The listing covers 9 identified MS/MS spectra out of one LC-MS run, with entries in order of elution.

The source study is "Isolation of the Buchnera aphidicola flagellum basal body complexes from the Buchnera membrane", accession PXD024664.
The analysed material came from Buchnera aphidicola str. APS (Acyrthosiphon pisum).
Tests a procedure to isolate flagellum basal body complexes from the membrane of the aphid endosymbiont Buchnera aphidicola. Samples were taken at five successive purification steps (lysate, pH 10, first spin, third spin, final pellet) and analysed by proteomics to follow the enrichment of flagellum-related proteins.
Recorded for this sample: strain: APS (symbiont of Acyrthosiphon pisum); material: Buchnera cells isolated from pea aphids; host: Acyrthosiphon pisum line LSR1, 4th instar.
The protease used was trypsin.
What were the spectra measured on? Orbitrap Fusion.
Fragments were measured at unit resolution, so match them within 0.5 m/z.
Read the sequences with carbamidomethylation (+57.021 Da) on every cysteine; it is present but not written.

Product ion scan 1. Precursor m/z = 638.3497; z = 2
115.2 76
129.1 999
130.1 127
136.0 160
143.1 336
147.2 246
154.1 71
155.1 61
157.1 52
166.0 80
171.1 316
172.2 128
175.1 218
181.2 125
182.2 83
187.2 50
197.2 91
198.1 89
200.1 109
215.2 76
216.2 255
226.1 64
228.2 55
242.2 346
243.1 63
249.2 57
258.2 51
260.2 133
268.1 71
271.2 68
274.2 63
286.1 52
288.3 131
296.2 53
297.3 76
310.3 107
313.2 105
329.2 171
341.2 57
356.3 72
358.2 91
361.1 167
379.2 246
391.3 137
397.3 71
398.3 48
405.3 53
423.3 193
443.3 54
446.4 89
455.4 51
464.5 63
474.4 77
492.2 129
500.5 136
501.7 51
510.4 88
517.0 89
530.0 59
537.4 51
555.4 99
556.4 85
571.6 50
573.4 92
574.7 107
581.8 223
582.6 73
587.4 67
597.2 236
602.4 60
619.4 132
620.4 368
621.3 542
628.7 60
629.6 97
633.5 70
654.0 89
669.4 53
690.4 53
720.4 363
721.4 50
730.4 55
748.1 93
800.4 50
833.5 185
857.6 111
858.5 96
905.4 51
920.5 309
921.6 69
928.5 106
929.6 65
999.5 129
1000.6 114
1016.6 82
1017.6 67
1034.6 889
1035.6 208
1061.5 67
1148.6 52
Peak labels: y1 = 175.1, y2 = 288.3, y5 = 633.5, y6 = 720.4, y7 = 833.5, y8 = 920.5, y9 = 1034.6, y10++ = 581.8, b2 = 242.2, b3 = 356.3, b4 = 443.3, b7 = 730.4, y1-H2O = 157.1, y2-NH3 = 271.2, precursor-H2O++ = 629.6, y6 13C = 721.4, y8 13C = 921.6, y9 13C = 1035.6
Suggested sequence: IKNSISSEELR
Chance of being right: 99%
Alternative assignments: nothing close
Modified residues: none | Formula: C53H94N16O20 | Precursor mass error: +1.4 ppm | Explained intensity: 26%

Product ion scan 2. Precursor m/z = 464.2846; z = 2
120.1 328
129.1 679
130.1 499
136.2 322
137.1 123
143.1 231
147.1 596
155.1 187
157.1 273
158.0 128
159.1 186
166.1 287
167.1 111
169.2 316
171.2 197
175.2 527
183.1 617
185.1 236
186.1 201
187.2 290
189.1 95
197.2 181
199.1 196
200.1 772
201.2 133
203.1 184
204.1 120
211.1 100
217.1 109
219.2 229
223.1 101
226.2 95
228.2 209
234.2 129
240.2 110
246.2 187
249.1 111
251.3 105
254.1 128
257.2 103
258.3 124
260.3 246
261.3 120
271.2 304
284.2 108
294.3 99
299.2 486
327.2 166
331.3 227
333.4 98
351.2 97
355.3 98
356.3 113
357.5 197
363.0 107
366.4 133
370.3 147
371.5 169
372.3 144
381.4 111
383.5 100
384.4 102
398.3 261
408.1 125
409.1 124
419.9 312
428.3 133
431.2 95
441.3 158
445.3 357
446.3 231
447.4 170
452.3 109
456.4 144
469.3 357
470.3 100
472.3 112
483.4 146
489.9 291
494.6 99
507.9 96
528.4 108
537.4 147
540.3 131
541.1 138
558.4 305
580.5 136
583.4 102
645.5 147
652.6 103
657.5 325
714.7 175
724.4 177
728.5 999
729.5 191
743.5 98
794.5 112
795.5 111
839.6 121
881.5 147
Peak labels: y1 = 147.1, y2 = 260.3, y3 = 331.3, y4 = 445.3, y5 = 558.4, y6 = 657.5, y7 = 728.5, b2 = 200.1, b3 = 271.2, b4 = 370.3, y1-H2O = 129.1, b2-NH3 = 183.1, b3-NH3 = 254.1, y7 13C = 729.5
Suggested sequence: AQAVINAIK
Chance of being right: 99%
Alternative assignments: nothing close
Modified residues: none | Formula: C41H74N12O12 | Precursor mass error: -0.3 ppm | Explained intensity: 29%

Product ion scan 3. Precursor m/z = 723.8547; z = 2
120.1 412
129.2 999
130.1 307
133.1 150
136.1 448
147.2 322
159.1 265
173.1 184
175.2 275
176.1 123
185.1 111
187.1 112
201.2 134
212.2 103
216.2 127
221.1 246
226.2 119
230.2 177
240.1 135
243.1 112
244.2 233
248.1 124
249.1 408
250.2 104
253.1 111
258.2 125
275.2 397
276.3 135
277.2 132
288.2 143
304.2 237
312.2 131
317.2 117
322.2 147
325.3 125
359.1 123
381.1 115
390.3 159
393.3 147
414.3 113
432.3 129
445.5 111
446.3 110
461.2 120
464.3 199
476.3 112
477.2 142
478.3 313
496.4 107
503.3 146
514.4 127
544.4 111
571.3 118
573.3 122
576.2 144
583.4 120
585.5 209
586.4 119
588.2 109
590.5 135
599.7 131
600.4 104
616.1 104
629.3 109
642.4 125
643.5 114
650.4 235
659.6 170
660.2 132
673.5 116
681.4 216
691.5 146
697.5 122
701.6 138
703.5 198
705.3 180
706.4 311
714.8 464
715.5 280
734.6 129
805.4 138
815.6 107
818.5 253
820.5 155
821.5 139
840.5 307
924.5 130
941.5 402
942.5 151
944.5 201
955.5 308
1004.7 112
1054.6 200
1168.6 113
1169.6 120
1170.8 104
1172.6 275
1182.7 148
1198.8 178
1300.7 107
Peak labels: y1 = 147.2, y2 = 275.2, y3 = 390.3, y4 = 503.3, y6 = 703.5, y7 = 818.5, y8 = 955.5, y8++ = 478.3, y10 = 1198.8, b2 = 249.1, b5 = 629.3, b8 = 944.5, b10 = 1172.6, b11 = 1300.7, y1-H2O = 129.2, y2-NH3 = 258.2, b3-H2O = 288.2, a2 = 221.1, a4 = 464.3, precursor-H2O++ = 714.8, W immonium = 159.1
Suggested sequence: FTGWHDAELDKK
Chance of being right: 99%
Alternative assignments: nothing close
Modified residues: none | Formula: C66H95N17O20 | Precursor mass error: +0.6 ppm | Explained intensity: 32%

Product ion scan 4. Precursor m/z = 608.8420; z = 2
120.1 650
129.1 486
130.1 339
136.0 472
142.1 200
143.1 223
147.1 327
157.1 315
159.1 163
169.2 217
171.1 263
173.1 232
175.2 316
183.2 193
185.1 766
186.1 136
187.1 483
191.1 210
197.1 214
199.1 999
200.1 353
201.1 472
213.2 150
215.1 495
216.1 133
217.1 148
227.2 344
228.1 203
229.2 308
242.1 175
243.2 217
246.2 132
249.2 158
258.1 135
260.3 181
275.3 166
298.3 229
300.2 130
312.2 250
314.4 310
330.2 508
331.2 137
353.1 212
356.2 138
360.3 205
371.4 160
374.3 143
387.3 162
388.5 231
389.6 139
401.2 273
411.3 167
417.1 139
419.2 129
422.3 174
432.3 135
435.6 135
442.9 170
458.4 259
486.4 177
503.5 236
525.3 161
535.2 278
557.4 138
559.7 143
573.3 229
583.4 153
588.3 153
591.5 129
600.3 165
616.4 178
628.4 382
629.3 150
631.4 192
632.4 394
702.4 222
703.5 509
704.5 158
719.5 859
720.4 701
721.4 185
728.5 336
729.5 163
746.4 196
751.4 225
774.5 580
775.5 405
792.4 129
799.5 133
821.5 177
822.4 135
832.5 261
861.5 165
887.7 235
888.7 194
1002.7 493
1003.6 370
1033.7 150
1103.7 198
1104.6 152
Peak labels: y1 = 147.1, y2 = 246.2, y3 = 374.3, y5 = 616.4, y6 = 703.5, y7 = 774.5, y8 = 887.7, y9 = 1002.7, y10 = 1103.7, b2 = 215.1, b3 = 330.2, y1-H2O = 129.1, y3-H2O = 356.2, b2-H2O = 197.1, b3-H2O = 312.2, b6-H2O = 583.4, a2 = 187.1, y6 13C = 704.5, y9 13C = 1003.6, y10 13C = 1104.6
Suggested sequence: ITDLASLEQVK
Chance of being right: 99%
Alternative assignments: nothing close
Modified residues: none | Formula: C53H93N13O19 | Precursor mass error: -1.3 ppm | Explained intensity: 24%

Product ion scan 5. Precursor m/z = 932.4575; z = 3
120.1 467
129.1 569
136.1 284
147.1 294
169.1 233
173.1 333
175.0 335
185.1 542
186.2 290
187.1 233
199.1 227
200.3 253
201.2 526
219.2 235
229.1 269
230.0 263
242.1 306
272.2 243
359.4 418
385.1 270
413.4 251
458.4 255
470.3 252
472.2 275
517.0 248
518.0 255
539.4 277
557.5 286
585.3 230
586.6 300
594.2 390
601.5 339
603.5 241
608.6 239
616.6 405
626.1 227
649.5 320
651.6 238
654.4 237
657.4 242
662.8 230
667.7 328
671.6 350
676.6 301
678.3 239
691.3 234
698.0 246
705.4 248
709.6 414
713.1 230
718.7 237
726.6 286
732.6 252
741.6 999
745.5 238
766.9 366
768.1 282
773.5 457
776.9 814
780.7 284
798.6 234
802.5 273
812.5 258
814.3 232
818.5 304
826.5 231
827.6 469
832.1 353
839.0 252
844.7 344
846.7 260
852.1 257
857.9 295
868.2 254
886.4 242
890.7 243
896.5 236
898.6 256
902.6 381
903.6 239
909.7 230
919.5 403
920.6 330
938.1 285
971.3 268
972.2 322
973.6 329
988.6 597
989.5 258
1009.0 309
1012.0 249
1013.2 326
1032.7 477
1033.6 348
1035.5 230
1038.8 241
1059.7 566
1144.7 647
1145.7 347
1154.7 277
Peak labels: y1 = 175.0, y8 = 773.5, y9 = 886.4, y10 = 973.6, y12 = 1144.7, b2 = 201.2, b13++ = 741.6, b14++ = 776.9, b15++ = 826.5, b19++ = 1012.0, y2-NH3 = 229.1, b13-H2O++ = 732.6, a2 = 173.1, y12 13C = 1145.7
Suggested sequence: SIISVHCHDDLGM(ox)AVGNSISAIQAGAR
Chance of being right: 90%
Alternative assignments: nothing close
Modified residues: oxidation on M13 | Formula: C115H191N37O40S2 | Precursor mass error: +0.6 ppm | Explained intensity: 19%

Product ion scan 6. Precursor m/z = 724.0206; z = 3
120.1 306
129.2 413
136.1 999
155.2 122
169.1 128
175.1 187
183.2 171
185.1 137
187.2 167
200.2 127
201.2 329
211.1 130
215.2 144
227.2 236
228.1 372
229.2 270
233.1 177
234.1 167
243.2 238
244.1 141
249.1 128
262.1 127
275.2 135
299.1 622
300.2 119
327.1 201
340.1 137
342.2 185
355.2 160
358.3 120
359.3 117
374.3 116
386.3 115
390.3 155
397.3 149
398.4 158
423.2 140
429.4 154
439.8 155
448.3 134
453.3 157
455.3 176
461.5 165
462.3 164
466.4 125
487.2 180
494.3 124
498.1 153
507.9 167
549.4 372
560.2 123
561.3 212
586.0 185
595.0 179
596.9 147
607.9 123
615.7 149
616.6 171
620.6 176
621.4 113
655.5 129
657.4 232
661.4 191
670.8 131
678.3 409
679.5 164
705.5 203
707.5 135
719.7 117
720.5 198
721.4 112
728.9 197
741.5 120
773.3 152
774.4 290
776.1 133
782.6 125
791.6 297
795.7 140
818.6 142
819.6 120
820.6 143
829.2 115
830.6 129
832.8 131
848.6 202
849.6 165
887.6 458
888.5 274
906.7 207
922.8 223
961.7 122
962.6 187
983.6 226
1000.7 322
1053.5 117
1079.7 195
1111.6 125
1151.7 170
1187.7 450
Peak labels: y1 = 175.1, y2 = 262.1, y5 = 549.4, y6 = 678.3, y7 = 791.6, y8 = 906.7, y11 = 1187.7, y17++ = 922.8, b2 = 327.1, b8 = 983.6, b10 = 1151.7, a2 = 299.1, Y immonium = 136.1, y6 13C = 679.5
Suggested sequence: YYADLGHYPAIDIESSISR
Chance of being right: 99%
Alternative assignments: nothing close
Modified residues: none | Formula: C98H144N24O32 | Precursor mass error: +1.0 ppm | Explained intensity: 24%

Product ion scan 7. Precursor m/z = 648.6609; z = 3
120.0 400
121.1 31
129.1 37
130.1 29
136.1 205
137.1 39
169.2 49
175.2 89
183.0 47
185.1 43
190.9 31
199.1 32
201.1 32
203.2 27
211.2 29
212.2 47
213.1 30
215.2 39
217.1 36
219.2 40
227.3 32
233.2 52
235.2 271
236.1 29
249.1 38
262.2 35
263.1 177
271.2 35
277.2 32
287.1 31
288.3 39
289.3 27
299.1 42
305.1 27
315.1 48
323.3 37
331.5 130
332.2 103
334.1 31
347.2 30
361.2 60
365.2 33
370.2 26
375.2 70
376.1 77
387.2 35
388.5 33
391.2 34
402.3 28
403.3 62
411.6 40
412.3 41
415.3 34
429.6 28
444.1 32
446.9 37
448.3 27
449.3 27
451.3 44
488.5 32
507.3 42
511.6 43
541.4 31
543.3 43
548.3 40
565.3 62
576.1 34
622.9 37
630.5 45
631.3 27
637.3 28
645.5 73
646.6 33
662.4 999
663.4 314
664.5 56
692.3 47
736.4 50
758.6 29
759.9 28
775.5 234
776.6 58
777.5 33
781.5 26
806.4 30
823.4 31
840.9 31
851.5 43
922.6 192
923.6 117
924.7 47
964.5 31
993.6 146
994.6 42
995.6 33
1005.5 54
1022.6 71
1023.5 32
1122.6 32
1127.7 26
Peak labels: y1 = 175.2, y2 = 288.3, y3 = 451.3, y4 = 565.3, y5 = 662.4, y5++ = 331.5, y6 = 775.5, y7 = 922.6, y8 = 993.6, b2 = 263.1, b4 = 507.3, b6 = 736.4, b7 = 823.4, b9 = 1022.6, y2-NH3 = 271.2, b7-NH3 = 806.4, a2 = 235.2, F immonium = 120.0, Y immonium = 136.1, y5 13C = 663.4, y6 13C = 776.6, y7 13C = 923.6, y8 13C = 994.6, b9 13C = 1023.5
Suggested sequence: VYIMDNSQAFLPNYLR
Chance of being right: 99%
Alternative assignments: nothing close
Modified residues: none | Formula: C89H134N22O25S | Precursor mass error: -0.1 ppm | Explained intensity: 57%

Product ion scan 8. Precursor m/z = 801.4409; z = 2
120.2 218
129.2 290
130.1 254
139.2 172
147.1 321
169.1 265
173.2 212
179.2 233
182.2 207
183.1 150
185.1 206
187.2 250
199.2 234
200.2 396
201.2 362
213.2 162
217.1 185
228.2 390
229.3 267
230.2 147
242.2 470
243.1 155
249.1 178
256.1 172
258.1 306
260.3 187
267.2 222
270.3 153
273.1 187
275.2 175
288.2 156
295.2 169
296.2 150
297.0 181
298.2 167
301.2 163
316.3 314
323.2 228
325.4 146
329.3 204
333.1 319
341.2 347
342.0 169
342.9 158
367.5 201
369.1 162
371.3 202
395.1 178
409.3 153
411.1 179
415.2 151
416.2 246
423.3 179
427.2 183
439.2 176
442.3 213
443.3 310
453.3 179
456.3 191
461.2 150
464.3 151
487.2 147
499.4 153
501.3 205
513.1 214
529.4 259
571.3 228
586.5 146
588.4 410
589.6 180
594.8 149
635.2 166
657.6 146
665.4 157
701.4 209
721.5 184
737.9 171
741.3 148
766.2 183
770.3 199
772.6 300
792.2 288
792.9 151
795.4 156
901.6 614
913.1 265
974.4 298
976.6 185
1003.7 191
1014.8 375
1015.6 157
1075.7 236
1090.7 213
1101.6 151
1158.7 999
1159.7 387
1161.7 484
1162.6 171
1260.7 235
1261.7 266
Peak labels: y1 = 147.1, y2 = 260.3, y8 = 772.6, y9 = 901.6, y10 = 1014.8, b3 = 316.3, y1-H2O = 129.2, y2-H2O = 242.2, b2-H2O = 185.1, b4-NH3 = 427.2, b6-NH3 = 571.3, a3 = 288.2, b5 or y5 = 501.3, b6 or y6 = 588.4, b7 or y7 = 701.4, b11 or y11 = 1101.6, y12 or b12 = 1158.7, y10 13C = 1015.6
Suggested sequence: SDIQGSLEAISGALLK
Chance of being right: 99%
Alternative assignments: nothing close
Modified residues: none | Formula: C69H120N18O25 | Precursor mass error: +0.0 ppm | Explained intensity: 25%

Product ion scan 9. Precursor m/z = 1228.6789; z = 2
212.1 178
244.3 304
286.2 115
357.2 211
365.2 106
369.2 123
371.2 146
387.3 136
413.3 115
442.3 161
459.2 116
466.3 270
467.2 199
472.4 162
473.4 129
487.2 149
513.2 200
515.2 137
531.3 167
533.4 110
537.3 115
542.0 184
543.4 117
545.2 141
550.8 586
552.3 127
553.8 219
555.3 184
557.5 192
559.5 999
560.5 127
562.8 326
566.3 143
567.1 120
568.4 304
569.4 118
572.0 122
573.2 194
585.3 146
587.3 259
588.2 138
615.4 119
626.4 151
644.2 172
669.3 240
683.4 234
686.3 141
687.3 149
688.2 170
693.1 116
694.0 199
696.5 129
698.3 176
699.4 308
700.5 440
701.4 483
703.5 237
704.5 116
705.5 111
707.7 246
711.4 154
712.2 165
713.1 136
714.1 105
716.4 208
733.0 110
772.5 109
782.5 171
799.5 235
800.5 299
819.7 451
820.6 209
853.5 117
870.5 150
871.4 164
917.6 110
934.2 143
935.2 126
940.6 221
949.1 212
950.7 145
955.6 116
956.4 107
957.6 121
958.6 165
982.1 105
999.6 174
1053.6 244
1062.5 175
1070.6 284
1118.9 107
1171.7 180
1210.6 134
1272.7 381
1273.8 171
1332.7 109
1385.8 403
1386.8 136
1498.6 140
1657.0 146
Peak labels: y5 = 573.2, y9 = 957.6, y22++ = 1171.7, b7 = 799.5, b10 = 1070.6, b13 = 1385.8, y4-H2O = 442.3, y5-H2O = 555.3, y6-H2O = 626.4, y9-NH3 = 940.6, b5-H2O = 552.3, b7-NH3 = 782.5, b10-NH3 or y10-H2O = 1053.6
Suggested sequence: NLMPNTKLGTITTNIAEAIKNAK
Chance of being right: 90%
Alternative assignments: nothing close
Modified residues: none | Formula: C106H186N30O34S | Precursor mass error: -1.5 ppm | Explained intensity: 14%